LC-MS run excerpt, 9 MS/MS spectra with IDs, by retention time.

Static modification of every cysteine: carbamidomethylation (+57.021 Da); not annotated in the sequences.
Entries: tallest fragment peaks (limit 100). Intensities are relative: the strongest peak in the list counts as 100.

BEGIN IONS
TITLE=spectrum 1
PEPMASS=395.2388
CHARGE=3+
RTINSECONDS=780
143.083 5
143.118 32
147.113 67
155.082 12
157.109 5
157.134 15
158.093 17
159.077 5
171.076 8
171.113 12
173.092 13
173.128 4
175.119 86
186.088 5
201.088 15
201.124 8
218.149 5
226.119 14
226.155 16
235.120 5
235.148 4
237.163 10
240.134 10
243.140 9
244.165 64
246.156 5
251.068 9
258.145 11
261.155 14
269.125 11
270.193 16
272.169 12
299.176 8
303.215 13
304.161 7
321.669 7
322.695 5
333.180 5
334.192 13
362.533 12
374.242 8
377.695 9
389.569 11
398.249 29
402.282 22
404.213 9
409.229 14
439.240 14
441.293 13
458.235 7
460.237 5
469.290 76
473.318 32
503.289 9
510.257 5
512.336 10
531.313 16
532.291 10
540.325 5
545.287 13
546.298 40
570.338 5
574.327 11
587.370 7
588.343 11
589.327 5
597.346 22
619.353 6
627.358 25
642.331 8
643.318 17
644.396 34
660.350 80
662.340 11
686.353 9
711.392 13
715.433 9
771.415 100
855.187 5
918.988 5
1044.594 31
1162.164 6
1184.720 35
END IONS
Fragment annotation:
175.12 → y1 +R
303.22 → y2 +K
402.28 → y3 +V
473.32 → y4 +A
237.16 → y4^2
587.37 → y5 +N
644.40 → y6 +G
322.70 → y6^2
715.43 → y7 +A
270.19 → b2 +RL
398.25 → b3 +Q
469.29 → b4 +A
235.15 → b4^2
540.33 → b5 +A
597.35 → b6 +G
299.18 → b6^2
711.39 → b7 +N
157.11 → y1-H2O
158.09 → y1-NH3
570.34 → y5-NH3
627.36 → y6-NH3
441.29 → a4
389.57 → prec-NH3^3
Likeliest peptide: RLQAAGNAVKR
ID confidence: 99%
Mods: none; Share of listed intensity explained: 33%; Residues the ladder does not order: R1-L2

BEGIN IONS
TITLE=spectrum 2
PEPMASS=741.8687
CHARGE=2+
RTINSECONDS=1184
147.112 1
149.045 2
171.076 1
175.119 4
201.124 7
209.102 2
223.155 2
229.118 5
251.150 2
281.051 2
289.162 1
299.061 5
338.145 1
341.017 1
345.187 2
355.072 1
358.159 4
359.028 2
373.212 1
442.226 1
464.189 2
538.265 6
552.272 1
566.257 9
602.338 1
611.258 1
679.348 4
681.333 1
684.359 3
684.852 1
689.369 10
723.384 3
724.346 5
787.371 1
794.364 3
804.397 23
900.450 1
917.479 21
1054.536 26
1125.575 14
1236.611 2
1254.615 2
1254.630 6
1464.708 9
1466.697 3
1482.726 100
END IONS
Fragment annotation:
175.12 → y1 +R
289.16 → y2 +N
602.34 → y5 +ANK
689.37 → y6 +S
345.19 → y6^2
804.40 → y7 +D
917.48 → y8 +I
1054.54 → y9 +H
1125.58 → y10 +A
1254.62 → y11 +E
684.36 → y12^2 +L
229.12 → b2 +DL
358.16 → b3 +E
566.26 → b5 +AH
679.35 → b6 +I
794.36 → b7 +D
787.37 → y7-NH3
900.45 → y8-NH3
1236.61 → y11-H2O
201.12 → a2
538.27 → a5
1482.73 → prec
209.10 → int(AH)
223.16 → int(HI-CO)
251.15 → int(HI)
338.15 → int(EAH)
Likeliest peptide: DLEAHIDSANKNR
ID confidence: 99%
Mods: none; Share of listed intensity explained: 84%; From protein: Myosin-9 (MYH9, P35579); Species: Homo sapiens; Residues the ladder does not order: A9-K11

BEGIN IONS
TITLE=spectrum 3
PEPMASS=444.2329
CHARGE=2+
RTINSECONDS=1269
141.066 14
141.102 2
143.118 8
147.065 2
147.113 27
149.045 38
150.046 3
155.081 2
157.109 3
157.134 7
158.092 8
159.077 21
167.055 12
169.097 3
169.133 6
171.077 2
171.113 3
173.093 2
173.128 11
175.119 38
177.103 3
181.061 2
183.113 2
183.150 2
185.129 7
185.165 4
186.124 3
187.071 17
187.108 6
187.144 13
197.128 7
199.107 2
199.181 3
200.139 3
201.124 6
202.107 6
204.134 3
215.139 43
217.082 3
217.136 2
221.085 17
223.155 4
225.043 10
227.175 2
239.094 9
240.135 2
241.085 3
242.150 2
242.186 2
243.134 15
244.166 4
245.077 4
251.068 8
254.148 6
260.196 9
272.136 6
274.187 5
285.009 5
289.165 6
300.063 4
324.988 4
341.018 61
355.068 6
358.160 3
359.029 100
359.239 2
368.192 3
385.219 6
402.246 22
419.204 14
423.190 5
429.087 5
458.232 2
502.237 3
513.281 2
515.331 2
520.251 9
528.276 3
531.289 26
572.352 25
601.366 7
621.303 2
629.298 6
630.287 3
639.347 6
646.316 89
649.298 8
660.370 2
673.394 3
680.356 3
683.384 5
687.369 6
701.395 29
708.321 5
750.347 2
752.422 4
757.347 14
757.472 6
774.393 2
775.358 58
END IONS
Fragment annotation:
175.12 → y1 +R
274.19 → y2 +V
402.25 → y3 +Q
515.33 → y4 +I
572.35 → y5 +G
701.40 → y6 +E
187.07 → b2 +GE
157.11 → y1-H2O
158.09 → y1-NH3
385.22 → y3-NH3
683.38 → y6-H2O
159.08 → a2
Likeliest peptide: GEEGIQVR
ID confidence: 99%
Mods: none; Share of listed intensity explained: 17%; From protein: Thrombospondin type-1 domain-containing protein 7A (THSD7A, Q9UPZ6); Species: Homo sapiens; Residues the ladder does not order: G1-E2

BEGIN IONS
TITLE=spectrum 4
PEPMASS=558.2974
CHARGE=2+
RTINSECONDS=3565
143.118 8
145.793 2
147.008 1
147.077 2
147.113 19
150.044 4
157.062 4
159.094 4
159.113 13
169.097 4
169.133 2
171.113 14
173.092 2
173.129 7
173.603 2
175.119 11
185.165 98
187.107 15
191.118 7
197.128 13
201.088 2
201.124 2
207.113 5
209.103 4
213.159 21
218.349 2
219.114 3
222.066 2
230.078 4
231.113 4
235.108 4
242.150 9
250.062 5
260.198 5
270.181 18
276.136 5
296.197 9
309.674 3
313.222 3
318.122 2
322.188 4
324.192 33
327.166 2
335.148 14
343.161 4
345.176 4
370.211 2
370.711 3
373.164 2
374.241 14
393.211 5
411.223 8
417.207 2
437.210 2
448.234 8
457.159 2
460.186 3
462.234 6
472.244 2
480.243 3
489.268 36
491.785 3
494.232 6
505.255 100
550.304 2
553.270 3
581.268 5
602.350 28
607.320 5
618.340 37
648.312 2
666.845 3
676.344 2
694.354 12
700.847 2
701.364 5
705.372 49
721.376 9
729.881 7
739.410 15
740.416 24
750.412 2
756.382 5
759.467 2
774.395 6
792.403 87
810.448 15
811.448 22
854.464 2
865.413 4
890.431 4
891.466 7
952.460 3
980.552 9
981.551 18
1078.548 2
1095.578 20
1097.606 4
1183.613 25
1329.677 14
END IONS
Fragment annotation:
175.12 → y1 +R
335.15 → y2 +C
448.23 → y3 +L
505.26 → y4 +G
618.34 → y5 +I
309.67 → y5^2
705.37 → y6 +S
792.40 → y7 +S
891.47 → y8 +V
324.19 → b3 +(pyro)-QIV
411.22 → b4 +S
318.12 → y2-NH3
774.40 → y7-H2O
207.11 → b2-H2O
393.21 → b4-H2O
480.24 → b5-H2O
197.13 → a2
296.20 → a3
345.18 → int(SSIG)
Likeliest peptide: (pyro)-QIVSSIGLCR
ID confidence: 99%
Mods: cyclisation to pyroglutamate on the N-terminus; Share of listed intensity explained: 38%; From protein: Nephronectin (NPNT, Q6UXI9); Species: Homo sapiens; Residues the ladder does not order: Q1-I2

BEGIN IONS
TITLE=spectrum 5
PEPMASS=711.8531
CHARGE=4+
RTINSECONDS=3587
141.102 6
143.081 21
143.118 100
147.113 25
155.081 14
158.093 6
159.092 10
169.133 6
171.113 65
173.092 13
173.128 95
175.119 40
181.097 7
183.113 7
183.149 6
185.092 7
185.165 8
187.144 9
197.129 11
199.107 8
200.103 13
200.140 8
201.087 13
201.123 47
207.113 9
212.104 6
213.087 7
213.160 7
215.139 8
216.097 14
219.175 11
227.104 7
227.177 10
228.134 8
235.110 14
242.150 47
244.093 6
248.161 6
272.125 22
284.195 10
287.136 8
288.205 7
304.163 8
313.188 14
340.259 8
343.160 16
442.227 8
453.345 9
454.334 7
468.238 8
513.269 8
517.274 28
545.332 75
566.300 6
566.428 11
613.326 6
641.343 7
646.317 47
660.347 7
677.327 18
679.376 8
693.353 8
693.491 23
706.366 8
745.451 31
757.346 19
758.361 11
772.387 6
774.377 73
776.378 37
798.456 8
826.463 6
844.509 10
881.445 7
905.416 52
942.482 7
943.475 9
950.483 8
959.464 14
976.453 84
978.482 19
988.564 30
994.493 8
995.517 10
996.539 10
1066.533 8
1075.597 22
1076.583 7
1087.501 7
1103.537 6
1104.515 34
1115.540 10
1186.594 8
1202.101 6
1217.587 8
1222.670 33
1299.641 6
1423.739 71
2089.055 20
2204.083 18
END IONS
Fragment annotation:
175.12 → y1 +R
304.16 → y2 +E
517.27 → y4 +NV
646.32 → y5 +E
774.38 → y6 +Q
905.42 → y7 +M
976.45 → y8 +A
1104.52 → y9 +Q
1217.59 → y10 +L
994.49 → y17^2
2089.06 → y18 +T
2204.08 → y19 +D
1202.10 → y21^2 +AQ
171.11 → b2 +AV
242.15 → b3 +A
313.19 → b4 +A
442.23 → b5 +E
513.27 → b6 +A
158.09 → y1-NH3
287.14 → y2-NH3
757.35 → y6-NH3
1087.50 → y9-NH3
950.48 → y16-NH3^2
143.12 → a2
272.13 → int(AAE)
343.16 → int(ENV)
Likeliest peptide: AVAAEAQDTATRVQSQLQAMQENVER
ID confidence: 99%
Mods: none; Share of listed intensity explained: 42%; From protein: Laminin subunit alpha-5 (LAMA5, O15230); Species: Homo sapiens; Residues the ladder does not order: A1-V2, A10-Q16, N23-V24
Likely interfering peptide: TVFSGSVSIPSITK (2+), giving y1 147.11, b2 201.12, y2 248.16, y5 545.33, y7 745.45, y8 844.51, y10 988.56, y11 1075.60, y12 1222.67

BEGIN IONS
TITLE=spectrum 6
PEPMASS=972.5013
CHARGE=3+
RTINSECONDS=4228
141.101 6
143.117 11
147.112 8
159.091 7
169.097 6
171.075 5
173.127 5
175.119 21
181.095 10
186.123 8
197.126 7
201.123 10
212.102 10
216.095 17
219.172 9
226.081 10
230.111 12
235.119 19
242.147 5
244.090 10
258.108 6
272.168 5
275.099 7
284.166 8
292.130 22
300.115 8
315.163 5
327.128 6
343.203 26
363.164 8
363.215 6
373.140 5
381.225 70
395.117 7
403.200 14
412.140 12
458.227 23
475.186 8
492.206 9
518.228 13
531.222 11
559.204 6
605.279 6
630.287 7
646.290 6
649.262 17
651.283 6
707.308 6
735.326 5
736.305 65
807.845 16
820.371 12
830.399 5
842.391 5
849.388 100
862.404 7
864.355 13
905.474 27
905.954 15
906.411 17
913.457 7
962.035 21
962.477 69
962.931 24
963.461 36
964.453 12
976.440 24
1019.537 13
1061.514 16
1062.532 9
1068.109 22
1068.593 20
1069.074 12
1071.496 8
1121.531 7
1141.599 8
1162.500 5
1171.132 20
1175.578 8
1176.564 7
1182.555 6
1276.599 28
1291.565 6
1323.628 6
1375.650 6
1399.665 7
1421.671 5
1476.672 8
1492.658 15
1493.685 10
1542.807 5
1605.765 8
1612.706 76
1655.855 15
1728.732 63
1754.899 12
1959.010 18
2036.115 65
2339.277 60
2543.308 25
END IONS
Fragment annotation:
147.11 → y1 +K
381.23 → y3 +PH
905.47 → y17^2
962.04 → y18^2 +I
2036.12 → y19 +I
1068.11 → y20^2 +V
2339.28 → y22 +GF
244.09 → b2 +EN
373.14 → b3 +E
363.22 → y3-H2O
226.08 → b2-H2O
412.14 → b4-H2O
559.20 → b5-H2O
976.44 → b9-NH3
1175.58 → b11-H2O
1176.56 → b11-NH3
216.10 → a2
Likeliest peptide: ENEGFGFVIISSLNRPESGSTITVPHK
ID confidence: 90%
Mods: none; Share of listed intensity explained: 23%; From protein: Membrane-associated guanylate kinase, WW and PDZ domain-containing protein 2 (MAGI2, Q86UL8); Species: Homo sapiens; Residues the ladder does not order: E1-N2, G4-F5, G6-F7, S11-V24, P25-H26

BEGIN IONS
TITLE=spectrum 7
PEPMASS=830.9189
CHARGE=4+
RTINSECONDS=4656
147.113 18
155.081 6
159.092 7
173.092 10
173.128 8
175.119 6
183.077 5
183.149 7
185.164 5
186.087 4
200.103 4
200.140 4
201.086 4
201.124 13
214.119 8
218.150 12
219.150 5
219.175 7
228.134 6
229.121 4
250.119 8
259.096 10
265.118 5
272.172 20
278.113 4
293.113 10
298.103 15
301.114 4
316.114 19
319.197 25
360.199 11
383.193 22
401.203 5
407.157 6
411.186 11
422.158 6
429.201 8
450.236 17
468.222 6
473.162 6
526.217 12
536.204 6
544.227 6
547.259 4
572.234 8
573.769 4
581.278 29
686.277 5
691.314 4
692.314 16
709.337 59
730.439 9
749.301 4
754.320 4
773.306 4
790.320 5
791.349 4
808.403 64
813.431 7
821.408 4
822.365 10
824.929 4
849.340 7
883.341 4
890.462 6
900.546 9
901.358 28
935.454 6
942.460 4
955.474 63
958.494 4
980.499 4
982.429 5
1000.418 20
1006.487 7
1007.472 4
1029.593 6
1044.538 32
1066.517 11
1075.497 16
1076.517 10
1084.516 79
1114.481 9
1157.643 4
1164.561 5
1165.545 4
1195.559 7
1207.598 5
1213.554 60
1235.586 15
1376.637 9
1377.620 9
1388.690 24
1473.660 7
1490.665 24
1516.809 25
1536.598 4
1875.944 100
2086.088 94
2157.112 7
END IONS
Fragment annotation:
175.12 → y1 +R
1516.81 → y13
1875.94 → y16 +PMM
2086.09 → y18 +PL
2157.11 → y19 +A
822.37 → b6
935.45 → b7 +L
468.22 → b7^2
1006.49 → b8 +A
547.26 → b9^2 +S
1164.56 → b10 +A
1235.59 → b11 +A
1075.50 → b9-H2O
573.77 → b10-H2O^2
942.46 → b17-H2O^2
159.09 → imm. W
Likeliest peptide: NDRSYWLASAAPLPMMPLSEEAIRPYVSR
ID confidence: 90%
Mods: none; Share of listed intensity explained: 23%; From protein: Collagen alpha-4(IV) chain (COL4A4, P53420); Species: Homo sapiens; Residues the ladder does not order: N1-W6, P12-L13, P14-M16, P17-S28

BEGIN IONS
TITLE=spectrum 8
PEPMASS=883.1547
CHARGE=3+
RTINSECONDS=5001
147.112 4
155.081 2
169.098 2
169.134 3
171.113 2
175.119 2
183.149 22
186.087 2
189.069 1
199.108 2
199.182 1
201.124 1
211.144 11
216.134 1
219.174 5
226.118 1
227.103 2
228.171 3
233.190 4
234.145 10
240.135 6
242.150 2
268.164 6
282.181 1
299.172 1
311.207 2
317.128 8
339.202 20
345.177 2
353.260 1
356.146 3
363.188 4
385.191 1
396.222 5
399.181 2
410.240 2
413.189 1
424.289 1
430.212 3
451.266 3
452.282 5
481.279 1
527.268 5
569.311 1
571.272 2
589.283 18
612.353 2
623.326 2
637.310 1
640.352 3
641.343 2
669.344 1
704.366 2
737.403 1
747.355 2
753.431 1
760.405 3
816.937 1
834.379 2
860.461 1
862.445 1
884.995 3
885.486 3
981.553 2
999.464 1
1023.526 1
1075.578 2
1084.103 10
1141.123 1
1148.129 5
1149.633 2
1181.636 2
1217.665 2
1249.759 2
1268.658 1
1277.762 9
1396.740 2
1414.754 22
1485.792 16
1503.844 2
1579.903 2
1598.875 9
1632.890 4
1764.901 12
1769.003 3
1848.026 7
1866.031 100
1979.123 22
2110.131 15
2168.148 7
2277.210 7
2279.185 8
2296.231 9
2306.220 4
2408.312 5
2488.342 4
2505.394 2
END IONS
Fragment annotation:
147.11 → y1 +K
234.15 → y2 +S
363.19 → y3 +E
589.28 → y5 +PE
747.36 → y7 +GT
834.38 → y8 +S
1414.75 → y13
1485.79 → y14 +A
1598.88 → y15 +L
1769.00 → y17 +GL
885.00 → y17^2
1866.03 → y18 +P
1979.12 → y19 +L
2110.13 → y20 +M
1084.10 → y21^2 +G
1148.13 → y22^2 +Q
2408.31 → y23 +L
2505.39 → y24 +P
240.14 → b3 +AAP
481.28 → b5 +LQ
669.34 → b7 +GM
216.13 → y2-H2O
345.18 → y3-H2O
571.27 → y5-H2O
1396.74 → y13-H2O
1848.03 → y18-H2O
981.55 → y19-NH3^2
1075.58 → y21-NH3^2
2277.21 → y22-H2O
2488.34 → y24-NH3
862.45 → b9-NH3
641.34 → a7
155.08 → int(PG)
169.10 → int(AP)
171.11 → int(GL)
183.15 → int(PL-CO)
186.09 → int(QG)
189.07 → int(GM)
199.11 → int(TP)
201.12 → int(LS)
211.14 → int(PL)
227.10 → int(PE)
242.15 → int(LQ)
268.16 → int(LPG)
282.18 → int(APL)
299.17 → int(LQG)
317.13 → int(QGM)
339.20 → int(PLQ)
356.15 → int(PEE)
396.22 → int(PLQG)
410.24 → int(APLQ)
430.21 → int(LQGM)
527.27 → int(PLQGM)
640.35 → int(PLQGML)
Likeliest peptide: AAPLQGMLPGLLAPLRTLSGTPEESK
ID confidence: 99%
Mods: none; Share of listed intensity explained: 76%; From protein: Isoform 4 of Collagen alpha-3(VI) chain (COL6A3, P12111-4); Species: Homo sapiens; Residues the ladder does not order: G10-L11, P14-L18, G20-T21, P22-E23

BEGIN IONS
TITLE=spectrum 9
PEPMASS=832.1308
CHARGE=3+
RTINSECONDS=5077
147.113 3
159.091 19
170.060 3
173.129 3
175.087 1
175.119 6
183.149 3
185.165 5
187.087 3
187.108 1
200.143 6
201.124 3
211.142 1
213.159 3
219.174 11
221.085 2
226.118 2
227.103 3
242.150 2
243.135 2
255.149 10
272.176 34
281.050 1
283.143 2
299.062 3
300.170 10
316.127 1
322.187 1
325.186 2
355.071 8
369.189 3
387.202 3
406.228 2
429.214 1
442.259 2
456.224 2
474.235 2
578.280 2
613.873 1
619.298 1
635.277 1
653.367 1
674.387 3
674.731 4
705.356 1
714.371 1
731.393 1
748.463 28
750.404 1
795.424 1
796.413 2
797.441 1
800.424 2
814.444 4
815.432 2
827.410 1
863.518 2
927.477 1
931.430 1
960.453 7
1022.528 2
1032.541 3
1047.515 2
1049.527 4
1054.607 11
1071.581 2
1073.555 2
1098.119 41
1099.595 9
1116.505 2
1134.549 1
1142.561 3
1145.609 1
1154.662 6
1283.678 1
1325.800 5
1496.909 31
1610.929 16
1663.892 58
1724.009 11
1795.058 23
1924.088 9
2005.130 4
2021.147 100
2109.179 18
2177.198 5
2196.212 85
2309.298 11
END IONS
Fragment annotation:
175.12 → y1 +R
613.87 → y12^2
1325.80 → y13 +V
748.46 → y15^2 +GI
1610.93 → y16 +D
1724.01 → y17 +L
1795.06 → y18 +A
1924.09 → y19 +E
2021.15 → y20 +P
1054.61 → y21^2 +S
1098.12 → y22^2 +S
1154.66 → y23^2 +L
300.17 → b2 +WL
387.20 → b3 +S
474.24 → b4 +S
2177.20 → y22-H2O
369.19 → b3-H2O
456.22 → b4-H2O
272.18 → a2
173.13 → int(LS-CO)
185.17 → int(IV-CO)
201.12 → int(LS)
213.16 → int(IV)
227.10 → int(PE)
242.15 → int(LGA)
159.09 → imm. W
Likeliest peptide: WLSSPEALDGIVGTLGAQALALRR
ID confidence: 99%
Mods: none; Share of listed intensity explained: 50%; From protein: Exocyst complex component 3-like protein 2 (EXOC3L2, Q2M3D2); Species: Homo sapiens; Residues the ladder does not order: G10-I11, G13-R23

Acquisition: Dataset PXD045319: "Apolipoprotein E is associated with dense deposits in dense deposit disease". Material from Homo sapiens was analysed. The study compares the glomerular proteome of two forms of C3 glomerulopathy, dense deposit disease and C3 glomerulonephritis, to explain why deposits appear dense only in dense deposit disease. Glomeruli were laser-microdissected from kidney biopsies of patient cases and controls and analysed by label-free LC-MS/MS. Conditions of this sample: material: laser-microdissected glomeruli (FFPE kidney biopsy); clinical group: C3 glomerulonephritis. Enzyme used for proteolysis: trypsin.